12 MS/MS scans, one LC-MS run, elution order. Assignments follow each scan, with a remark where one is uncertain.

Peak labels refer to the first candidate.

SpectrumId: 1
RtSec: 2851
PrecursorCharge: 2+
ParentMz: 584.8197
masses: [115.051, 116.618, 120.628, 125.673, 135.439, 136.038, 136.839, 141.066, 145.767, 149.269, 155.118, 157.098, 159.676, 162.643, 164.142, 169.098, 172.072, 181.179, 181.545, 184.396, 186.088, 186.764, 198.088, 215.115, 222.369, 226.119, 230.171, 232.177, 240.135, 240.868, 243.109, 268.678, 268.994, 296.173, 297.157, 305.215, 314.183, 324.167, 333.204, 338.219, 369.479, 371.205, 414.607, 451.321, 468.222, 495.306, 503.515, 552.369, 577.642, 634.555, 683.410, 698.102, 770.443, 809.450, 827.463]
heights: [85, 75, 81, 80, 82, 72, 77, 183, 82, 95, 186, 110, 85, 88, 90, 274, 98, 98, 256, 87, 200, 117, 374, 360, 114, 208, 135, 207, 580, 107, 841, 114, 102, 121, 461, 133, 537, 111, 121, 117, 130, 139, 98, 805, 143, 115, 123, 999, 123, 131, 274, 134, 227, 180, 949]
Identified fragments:
m/z 451.321: y1 +K[TMTpro]
m/z 552.369: y2 +T
m/z 683.410: y3 +M
m/z 770.443: y4 +S
m/z 827.463: y5 +G
m/z 115.051: b2 +GG
m/z 186.088: b3 +A
m/z 243.109: b4 +G
m/z 809.450: y5-H2O
m/z 324.167: b5-H2O
m/z 468.222: b7-H2O
m/z 215.115: a4
m/z 157.098: int. GV
m/z 305.215: intact tag
Possible peptides:
- GGAGVGSMTK[TMTpro], secure, 99%
Mass error: +0.5 ppm; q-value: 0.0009; Protein match: Small ribosomal subunit protein eS19 (Rps19, Q9CZX8)

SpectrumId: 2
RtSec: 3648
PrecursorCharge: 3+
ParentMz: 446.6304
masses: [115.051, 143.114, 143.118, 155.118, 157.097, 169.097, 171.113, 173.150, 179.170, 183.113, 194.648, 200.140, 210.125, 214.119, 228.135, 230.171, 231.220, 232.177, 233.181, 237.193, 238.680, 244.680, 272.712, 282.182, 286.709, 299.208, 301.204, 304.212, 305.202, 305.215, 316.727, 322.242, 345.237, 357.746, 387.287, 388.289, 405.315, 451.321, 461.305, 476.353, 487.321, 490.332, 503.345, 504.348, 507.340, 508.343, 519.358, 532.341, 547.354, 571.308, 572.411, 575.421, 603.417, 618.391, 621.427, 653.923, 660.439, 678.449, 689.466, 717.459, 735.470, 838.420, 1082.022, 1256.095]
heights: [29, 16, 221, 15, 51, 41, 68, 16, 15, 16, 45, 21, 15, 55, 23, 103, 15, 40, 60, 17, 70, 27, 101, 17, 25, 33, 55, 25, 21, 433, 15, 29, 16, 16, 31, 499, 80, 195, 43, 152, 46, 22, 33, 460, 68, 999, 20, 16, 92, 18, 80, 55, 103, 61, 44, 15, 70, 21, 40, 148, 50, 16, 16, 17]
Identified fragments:
m/z 451.321: y1 +K[TMTpro]
m/z 508.343: y2 +G
m/z 621.427: y3 +L
m/z 678.449: y4 +G
m/z 735.470: y5 +G
m/z 504.348: b2 +K[TMTpro]A
m/z 603.417: b3 +V
m/z 660.439: b4 +G
m/z 717.459: b5 +G
m/z 490.332: y2-H2O
m/z 487.321: b2-NH3
m/z 405.315: a1
m/z 476.353: a2
m/z 575.421: a3
m/z 689.466: a5
m/z 115.051: int. GG
m/z 143.118: int. AV-CO
m/z 157.097: int. VG
m/z 171.113: int. AV
m/z 214.119: int. VGG
m/z 228.135: int. AVG
m/z 305.215: intact tag
Possible peptides:
- K[TMTpro]AVGGLGK[TMTpro], probable, 90%
- [TMTpro]-KAVGGLGK[TMTpro], outside chance, 5%
The peaks do not settle the modification site.
Mass error: +0.5 ppm; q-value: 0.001; Protein match: Dermcidin (DCD, P81605)

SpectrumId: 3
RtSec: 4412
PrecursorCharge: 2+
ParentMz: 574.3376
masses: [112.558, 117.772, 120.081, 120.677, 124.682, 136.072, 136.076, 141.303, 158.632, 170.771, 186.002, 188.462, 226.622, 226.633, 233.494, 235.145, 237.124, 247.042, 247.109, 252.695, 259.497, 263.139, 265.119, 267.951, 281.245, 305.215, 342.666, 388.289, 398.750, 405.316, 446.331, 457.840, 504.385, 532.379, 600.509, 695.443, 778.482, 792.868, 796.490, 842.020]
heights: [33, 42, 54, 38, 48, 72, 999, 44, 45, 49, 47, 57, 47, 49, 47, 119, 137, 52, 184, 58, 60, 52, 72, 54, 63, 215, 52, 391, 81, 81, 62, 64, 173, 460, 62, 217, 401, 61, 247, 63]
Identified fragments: none made
Possible peptides: unassigned

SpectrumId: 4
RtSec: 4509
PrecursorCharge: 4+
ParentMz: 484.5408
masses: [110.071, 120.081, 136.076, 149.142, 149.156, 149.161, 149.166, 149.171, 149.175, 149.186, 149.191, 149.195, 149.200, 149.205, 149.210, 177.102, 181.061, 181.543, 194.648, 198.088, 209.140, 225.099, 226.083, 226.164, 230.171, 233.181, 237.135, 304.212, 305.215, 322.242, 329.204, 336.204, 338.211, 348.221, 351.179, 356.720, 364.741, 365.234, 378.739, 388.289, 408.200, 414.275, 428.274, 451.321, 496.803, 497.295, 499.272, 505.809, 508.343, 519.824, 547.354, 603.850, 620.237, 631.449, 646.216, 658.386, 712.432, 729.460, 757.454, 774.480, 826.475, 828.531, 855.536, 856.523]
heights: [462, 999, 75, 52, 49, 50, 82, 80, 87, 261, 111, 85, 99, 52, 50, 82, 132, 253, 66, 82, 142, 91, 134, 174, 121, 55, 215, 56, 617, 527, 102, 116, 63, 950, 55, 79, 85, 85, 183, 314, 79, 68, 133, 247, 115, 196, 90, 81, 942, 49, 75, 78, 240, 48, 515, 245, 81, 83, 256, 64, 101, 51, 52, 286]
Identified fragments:
m/z 451.321: y1 +K[TMTpro]
m/z 226.164: y1++
m/z 508.343: y2 +G
m/z 712.432: y4 +GF
m/z 356.720: y4++
m/z 826.475: y5 +N
m/z 338.211: b3++ +QNK[TMTpro]
m/z 774.480: b4 +V
m/z 505.809: b6++ +VH
m/z 225.099: b2-H2O
m/z 226.083: b2-NH3
m/z 658.386: b3-NH3
m/z 329.204: b3-H2O++
m/z 757.454: b4-NH3
m/z 378.739: b4-H2O++
m/z 855.536: b5-H2O
m/z 856.523: b5-NH3
m/z 428.274: b5-H2O++
m/z 496.803: b6-H2O++
m/z 497.295: b6-NH3++
m/z 603.850: b8-NH3++
m/z 209.140: int. VH-CO
m/z 237.135: int. VH
m/z 336.204: int. VVH
m/z 351.179: int. HVN
m/z 408.200: int. HVNG
m/z 547.354: int. NK[TMTpro]
m/z 631.449: int. K[TMTpro]VV
m/z 110.071: imm H
m/z 120.081: imm F
m/z 305.215: intact tag
Possible peptides:
- QNK[TMTpro]VVHVNGFGK[TMTpro], secure, 99%
Mass error: -0.3 ppm; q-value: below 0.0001; Protein match: Dihydrolipoyl dehydrogenase, mitochondrial (Dld, O08749)

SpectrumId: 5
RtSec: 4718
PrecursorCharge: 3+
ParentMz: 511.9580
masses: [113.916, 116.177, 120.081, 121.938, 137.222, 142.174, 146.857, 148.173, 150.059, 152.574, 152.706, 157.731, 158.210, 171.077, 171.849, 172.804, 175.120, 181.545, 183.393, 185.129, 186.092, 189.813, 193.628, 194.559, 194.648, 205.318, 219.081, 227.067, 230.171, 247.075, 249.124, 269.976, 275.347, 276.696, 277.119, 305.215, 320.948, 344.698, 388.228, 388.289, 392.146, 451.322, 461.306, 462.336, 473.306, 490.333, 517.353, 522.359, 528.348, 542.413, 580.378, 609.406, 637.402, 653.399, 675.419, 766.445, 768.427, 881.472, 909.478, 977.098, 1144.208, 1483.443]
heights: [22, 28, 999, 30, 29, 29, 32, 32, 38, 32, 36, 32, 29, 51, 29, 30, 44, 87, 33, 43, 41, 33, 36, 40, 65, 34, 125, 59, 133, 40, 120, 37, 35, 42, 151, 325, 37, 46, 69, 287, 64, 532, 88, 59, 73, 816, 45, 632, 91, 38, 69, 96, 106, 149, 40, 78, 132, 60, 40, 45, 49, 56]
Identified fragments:
m/z 451.322: y1 +K[TMTpro]
m/z 522.359: y2 +A
m/z 653.399: y3 +M
m/z 768.427: y4 +D
m/z 490.333: b2 +GK[TMTpro]
m/z 637.402: b3 +F
m/z 766.445: b4 +E
m/z 881.472: b5 +D
m/z 473.306: b2-NH3
m/z 462.336: a2
m/z 609.406: a3
m/z 219.081: int. DM-CO
m/z 247.075: int. DM
m/z 249.124: int. FE-CO
m/z 277.119: int. FE
m/z 392.146: int. FED
m/z 580.378: int. K[TMTpro]F
m/z 120.081: imm F
m/z 305.215: intact tag
Possible peptides:
- GK[TMTpro]FEDMAK[TMTpro], secure, 99%
Mass error: +0.2 ppm; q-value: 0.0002

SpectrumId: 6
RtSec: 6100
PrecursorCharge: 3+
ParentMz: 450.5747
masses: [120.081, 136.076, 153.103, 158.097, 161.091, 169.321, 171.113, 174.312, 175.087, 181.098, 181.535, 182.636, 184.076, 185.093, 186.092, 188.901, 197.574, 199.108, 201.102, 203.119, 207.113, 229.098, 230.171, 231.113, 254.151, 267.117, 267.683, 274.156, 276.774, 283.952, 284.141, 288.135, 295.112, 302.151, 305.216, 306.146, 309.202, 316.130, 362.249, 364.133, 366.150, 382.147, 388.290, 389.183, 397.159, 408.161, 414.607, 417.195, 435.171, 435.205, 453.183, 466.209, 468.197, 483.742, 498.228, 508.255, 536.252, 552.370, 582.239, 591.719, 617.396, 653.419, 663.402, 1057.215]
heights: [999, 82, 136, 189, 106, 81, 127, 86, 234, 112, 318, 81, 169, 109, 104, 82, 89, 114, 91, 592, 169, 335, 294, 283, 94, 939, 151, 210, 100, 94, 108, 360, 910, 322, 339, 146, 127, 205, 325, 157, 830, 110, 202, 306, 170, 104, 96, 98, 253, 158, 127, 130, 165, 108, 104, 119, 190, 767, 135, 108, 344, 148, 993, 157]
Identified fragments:
m/z 552.370: y2 +TK[TMTpro]
m/z 653.419: y3 +T
m/z 295.112: b2 +M[Oxidation]F
m/z 366.150: b3 +A
m/z 453.183: b4 +S
m/z 267.683: y2-H2O++
m/z 231.113: b2-CH4SO
m/z 302.151: b3-CH4SO
m/z 389.183: b4-CH4SO
m/z 435.171: b4-H2O
m/z 536.252: b5-CH4SO
m/z 582.239: b5-H2O
m/z 267.117: a2
m/z 288.135: int. FAS-H2O
m/z 306.146: int. FAS
m/z 120.081: imm F
m/z 305.216: intact tag
Possible peptides:
- M[Oxidation]FASFPTTK[TMTpro], secure, 99%
Mass error: +0.1 ppm; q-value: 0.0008

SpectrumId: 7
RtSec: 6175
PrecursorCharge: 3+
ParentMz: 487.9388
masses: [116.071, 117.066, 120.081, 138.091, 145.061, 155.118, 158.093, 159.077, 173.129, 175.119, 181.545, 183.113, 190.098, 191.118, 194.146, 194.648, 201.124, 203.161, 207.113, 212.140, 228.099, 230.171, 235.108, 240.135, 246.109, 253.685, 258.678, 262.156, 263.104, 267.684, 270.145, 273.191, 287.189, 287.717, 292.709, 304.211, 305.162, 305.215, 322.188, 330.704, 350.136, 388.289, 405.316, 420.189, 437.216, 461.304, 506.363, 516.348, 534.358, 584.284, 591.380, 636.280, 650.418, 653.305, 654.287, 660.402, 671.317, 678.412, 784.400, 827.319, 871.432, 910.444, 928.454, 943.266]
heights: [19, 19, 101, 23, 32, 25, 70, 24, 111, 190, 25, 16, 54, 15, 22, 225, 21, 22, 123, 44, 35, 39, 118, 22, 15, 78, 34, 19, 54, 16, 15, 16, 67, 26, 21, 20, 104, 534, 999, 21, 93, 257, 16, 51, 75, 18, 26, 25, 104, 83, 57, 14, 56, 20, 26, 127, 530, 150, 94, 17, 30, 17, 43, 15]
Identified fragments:
m/z 175.119: y1 +R
m/z 322.188: y2 +F
m/z 437.216: y3 +D
m/z 584.284: y4 +F
m/z 671.317: y5 +S
m/z 784.400: y6 +I
m/z 871.432: y7 +S
m/z 928.454: y8 +G
m/z 534.358: b2 +K[TMTpro]T
m/z 267.684: b2++
m/z 591.380: b3 +G
m/z 678.412: b4 +S
m/z 158.093: y1-NH3
m/z 305.162: y2-NH3
m/z 420.189: y3-NH3
m/z 653.305: y5-H2O
m/z 654.287: y5-NH3
m/z 910.444: y8-H2O
m/z 516.348: b2-H2O
m/z 258.678: b2-H2O++
m/z 287.189: b3-H2O++
m/z 660.402: b4-H2O
m/z 330.704: b4-H2O++
m/z 405.316: a1
m/z 506.363: a2
m/z 650.418: a4
m/z 117.066: int. GS-CO
m/z 145.061: int. GS
m/z 159.077: int. TG
m/z 173.129: int. SI-CO
m/z 183.113: int. SI-H2O
m/z 201.124: int. SI
m/z 207.113: int. SF-CO
m/z 228.099: int. TGS-H2O
m/z 235.108: int. SF
m/z 246.109: int. TGS
m/z 263.104: int. FD
m/z 350.136: int. SFD
m/z 120.081: imm F
m/z 305.215: intact tag
Possible peptides:
- K[TMTpro]TGSISFDFR, favoured, 70%
- [TMTpro]-KTGSISFDFR, outside chance, 25%
The peaks do not settle the modification site.
Protein match: Neurexin-1 (Nrxn1, Q9CS84)

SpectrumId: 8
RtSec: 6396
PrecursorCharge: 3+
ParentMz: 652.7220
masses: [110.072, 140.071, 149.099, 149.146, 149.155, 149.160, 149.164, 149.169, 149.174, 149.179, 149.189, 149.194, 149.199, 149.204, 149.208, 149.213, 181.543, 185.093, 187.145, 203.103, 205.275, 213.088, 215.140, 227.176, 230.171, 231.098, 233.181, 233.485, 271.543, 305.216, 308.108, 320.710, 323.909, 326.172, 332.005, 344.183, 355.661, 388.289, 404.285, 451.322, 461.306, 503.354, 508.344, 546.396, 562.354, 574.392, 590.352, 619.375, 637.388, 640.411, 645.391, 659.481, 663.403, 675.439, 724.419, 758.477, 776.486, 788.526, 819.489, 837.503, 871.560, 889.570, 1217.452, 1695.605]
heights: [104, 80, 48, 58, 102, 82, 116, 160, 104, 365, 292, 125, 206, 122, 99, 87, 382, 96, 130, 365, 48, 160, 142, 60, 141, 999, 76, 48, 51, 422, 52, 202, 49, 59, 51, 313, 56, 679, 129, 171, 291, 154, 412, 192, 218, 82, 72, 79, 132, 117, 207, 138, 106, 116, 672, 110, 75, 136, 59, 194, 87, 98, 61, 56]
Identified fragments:
m/z 451.322: y1 +K[TMTpro]
m/z 508.344: y2 +G
m/z 637.388: y3 +E
m/z 724.419: y4 +S
m/z 837.503: y5 +I
m/z 231.098: b2 +TE
m/z 344.183: b3 +L
m/z 889.570: b5 +LK[TMTpro]
m/z 619.375: y3-H2O
m/z 819.489: y5-H2O
m/z 213.088: b2-H2O
m/z 326.172: b3-H2O
m/z 871.560: b5-H2O
m/z 203.103: a2
m/z 645.391: int. K[TMTpro]ET-H2O
m/z 659.481: int. LLK[TMTpro]
m/z 663.403: int. K[TMTpro]ET
m/z 675.439: int. LK[TMTpro]E
m/z 776.486: int. LK[TMTpro]ET
m/z 788.526: int. ELLK[TMTpro]
m/z 305.216: intact tag
Possible peptides:
- TELLK[TMTpro]ETISEGK[TMTpro], secure, 98%
Mass error: +0.3 ppm; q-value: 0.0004; Protein match: Myelin-oligodendrocyte glycoprotein (Mog, Q61885)

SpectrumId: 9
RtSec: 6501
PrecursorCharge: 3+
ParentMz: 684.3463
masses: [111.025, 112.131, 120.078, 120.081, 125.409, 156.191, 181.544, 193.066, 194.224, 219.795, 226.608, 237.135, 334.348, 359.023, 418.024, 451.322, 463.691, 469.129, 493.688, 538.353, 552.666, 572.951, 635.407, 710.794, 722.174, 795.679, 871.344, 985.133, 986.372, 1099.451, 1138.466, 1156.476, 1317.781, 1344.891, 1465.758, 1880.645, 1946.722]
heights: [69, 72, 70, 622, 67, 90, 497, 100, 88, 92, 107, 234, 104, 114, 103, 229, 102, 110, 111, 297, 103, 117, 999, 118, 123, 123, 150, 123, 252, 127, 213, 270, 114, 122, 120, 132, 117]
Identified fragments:
m/z 451.322: y1 +K[TMTpro]
m/z 538.353: y2 +S
m/z 635.407: y3 +P
m/z 237.135: b2 +VH
m/z 871.344: b8
m/z 986.372: b9 +D
m/z 493.688: b9++
m/z 1099.451: b10 +I
m/z 1156.476: b11 +G
m/z 1138.466: b11-H2O
m/z 120.081: imm F
Possible peptides:
- VHSDSETDDIGFIPSK[TMTpro], secure, 99%
Mass error: -0.4 ppm; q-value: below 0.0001; Protein match: Disks large homolog 4 (Dlg4, Q62108)

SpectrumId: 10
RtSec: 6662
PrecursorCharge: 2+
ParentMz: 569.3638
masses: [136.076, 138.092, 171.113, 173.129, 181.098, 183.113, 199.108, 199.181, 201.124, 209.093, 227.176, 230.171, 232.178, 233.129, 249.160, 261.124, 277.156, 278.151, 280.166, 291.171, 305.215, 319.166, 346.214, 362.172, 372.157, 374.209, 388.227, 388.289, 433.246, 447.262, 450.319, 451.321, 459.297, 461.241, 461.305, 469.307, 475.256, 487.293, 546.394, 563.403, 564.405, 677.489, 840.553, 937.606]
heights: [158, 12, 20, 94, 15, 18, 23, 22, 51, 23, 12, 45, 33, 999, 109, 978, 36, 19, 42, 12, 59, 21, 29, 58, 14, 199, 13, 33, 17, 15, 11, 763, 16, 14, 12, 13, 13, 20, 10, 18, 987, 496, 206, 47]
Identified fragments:
m/z 451.321: y1 +K[TMTpro]
m/z 564.405: y2 +L
m/z 677.489: y3 +I
m/z 840.553: y4 +Y
m/z 937.606: y5 +P
m/z 469.307: y5++
m/z 201.124: b2 +VT
m/z 461.241: b4 +PY
m/z 546.394: y2-H2O
m/z 183.113: b2-H2O
m/z 280.166: b3-H2O
m/z 173.129: a2
m/z 433.246: a4
m/z 171.113: int. TP-CO
m/z 181.098: int. TP-H2O
m/z 199.108: int. TP
m/z 199.181: int. IL-CO
m/z 227.176: int. IL
m/z 233.129: int. PY-CO
m/z 249.160: int. YI-CO
m/z 261.124: int. PY
m/z 277.156: int. YI
m/z 362.172: int. TPY
m/z 374.209: int. PYI
m/z 475.256: int. TPYI
m/z 487.293: int. PYIL
m/z 136.076: imm Y
m/z 305.215: intact tag
Possible peptides:
- VTPYILK[TMTpro], secure, 99%
Mass error: +0.1 ppm; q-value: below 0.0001; Protein match: Mitochondrial import receptor subunit TOM5 homolog (Tomm5, B1AXP6)

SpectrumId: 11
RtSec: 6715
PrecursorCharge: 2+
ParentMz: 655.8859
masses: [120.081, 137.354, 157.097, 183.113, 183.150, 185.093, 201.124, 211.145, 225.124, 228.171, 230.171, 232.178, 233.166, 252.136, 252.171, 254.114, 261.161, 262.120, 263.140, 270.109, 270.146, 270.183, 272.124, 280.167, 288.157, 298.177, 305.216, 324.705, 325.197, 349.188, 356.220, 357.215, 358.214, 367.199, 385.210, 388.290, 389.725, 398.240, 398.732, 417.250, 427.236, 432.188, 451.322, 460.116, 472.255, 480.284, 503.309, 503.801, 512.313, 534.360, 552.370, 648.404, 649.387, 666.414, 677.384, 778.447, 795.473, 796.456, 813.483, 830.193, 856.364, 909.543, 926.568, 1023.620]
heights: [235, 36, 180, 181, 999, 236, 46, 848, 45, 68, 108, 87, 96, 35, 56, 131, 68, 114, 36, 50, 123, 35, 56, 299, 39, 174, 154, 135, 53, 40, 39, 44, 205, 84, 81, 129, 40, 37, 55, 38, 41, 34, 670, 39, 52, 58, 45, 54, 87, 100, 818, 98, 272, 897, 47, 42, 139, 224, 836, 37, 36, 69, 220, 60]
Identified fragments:
m/z 451.322: y1 +K[TMTpro]
m/z 552.370: y2 +T
m/z 666.414: y3 +N
m/z 813.483: y4 +F
m/z 926.568: y5 +L
m/z 1023.620: y6 +P
m/z 512.313: y6++
m/z 201.124: b2 +IS
m/z 288.157: b3 +S
m/z 385.210: b4 +P
m/z 534.360: y2-H2O
m/z 648.404: y3-H2O
m/z 649.387: y3-NH3
m/z 795.473: y4-H2O
m/z 796.456: y4-NH3
m/z 398.240: y4-H2O++
m/z 398.732: y4-NH3++
m/z 909.543: y5-NH3
m/z 503.309: y6-H2O++
m/z 503.801: y6-NH3++
m/z 183.113: b2-H2O
m/z 270.146: b3-H2O
m/z 367.199: b4-H2O
m/z 480.284: b5-H2O
m/z 357.215: a4
m/z 157.097: int. SP-CO
m/z 183.150: int. PL-CO
m/z 185.093: int. SP
m/z 211.145: int. PL
m/z 233.166: int. LF-CO
m/z 254.114: int. SSP-H2O
m/z 261.161: int. LF
m/z 262.120: int. FN
m/z 272.124: int. SSP
m/z 280.167: int. SPL-H2O
m/z 298.177: int. SPL
m/z 358.214: int. PLF
m/z 472.255: int. PLFN
m/z 120.081: imm F
m/z 305.216: intact tag
Possible peptides:
- ISSPLFNTK[TMTpro], secure, 99%
Mass error: +0.5 ppm; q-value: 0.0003; Protein match: UDP-N-acetylglucosamine--peptide N-acetylglucosaminyltransferase 110 kDa subunit (Ogt, Q8CGY8)

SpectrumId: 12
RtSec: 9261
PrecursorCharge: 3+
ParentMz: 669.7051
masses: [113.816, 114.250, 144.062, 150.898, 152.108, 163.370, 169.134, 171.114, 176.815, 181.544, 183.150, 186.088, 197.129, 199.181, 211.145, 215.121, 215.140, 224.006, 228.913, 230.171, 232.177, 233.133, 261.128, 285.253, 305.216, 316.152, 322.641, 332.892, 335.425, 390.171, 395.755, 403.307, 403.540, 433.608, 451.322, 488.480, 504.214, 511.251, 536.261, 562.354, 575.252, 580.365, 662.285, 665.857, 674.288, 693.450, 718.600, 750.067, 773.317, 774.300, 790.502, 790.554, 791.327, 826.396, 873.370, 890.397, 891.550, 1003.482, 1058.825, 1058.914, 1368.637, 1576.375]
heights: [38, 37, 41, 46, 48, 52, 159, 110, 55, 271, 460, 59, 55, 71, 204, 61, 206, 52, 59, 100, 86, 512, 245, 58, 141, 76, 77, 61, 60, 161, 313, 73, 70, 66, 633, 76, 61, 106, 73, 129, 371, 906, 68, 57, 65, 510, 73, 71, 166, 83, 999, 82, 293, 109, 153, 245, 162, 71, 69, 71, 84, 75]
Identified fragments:
m/z 451.322: y1 +K[TMTpro]
m/z 580.365: y2 +E
m/z 693.450: y3 +L
m/z 790.502: y4 +P
m/z 395.755: y4++
m/z 891.550: y5 +T
m/z 261.128: b2 +M[Oxidation]I
m/z 390.171: b3 +E
m/z 504.214: b4 +N
m/z 575.252: b5 +A
m/z 662.285: b6 +S
m/z 791.327: b7 +E
m/z 890.397: b8 +V
m/z 1003.482: b9 +L
m/z 562.354: y2-H2O
m/z 197.129: b2-CH4SO
m/z 511.251: b5-CH4SO
m/z 773.317: b7-H2O
m/z 774.300: b7-NH3
m/z 826.396: b8-CH4SO
m/z 873.370: b8-NH3
m/z 233.133: a2
m/z 183.150: int. PL-CO
m/z 186.088: int. NA
m/z 211.145: int. PL
m/z 215.140: int. IT
m/z 316.152: int. SEV
m/z 305.216: intact tag
Possible peptides:
- M[Oxidation]IENASEVLITPLEK[TMTpro], secure, 99%
Mass error: +0.2 ppm; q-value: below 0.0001; Protein match: Rho GTPase-activating protein 26 (Arhgap26, Q6ZQ82)

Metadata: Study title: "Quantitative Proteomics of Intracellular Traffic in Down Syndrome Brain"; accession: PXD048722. Organism of origin: Mus musculus. Cortex synaptic (Triton-insoluble) fraction; urea/thiourea extraction, barocycler trypsin digestion, TMTpro 16plex labelling, high-pH reversed-phase fractionation with concatenation; nanoLC C18 on Orbitrap Eclipse with FAIMS (CV -45/-60/-75), HCD MS2. The sample: strain: Ts65Dn x B6C3F1 offspring; material: cerebral cortex synaptic fraction; extract: Triton-insoluble synaptic fraction. Digestion was done with trypsin.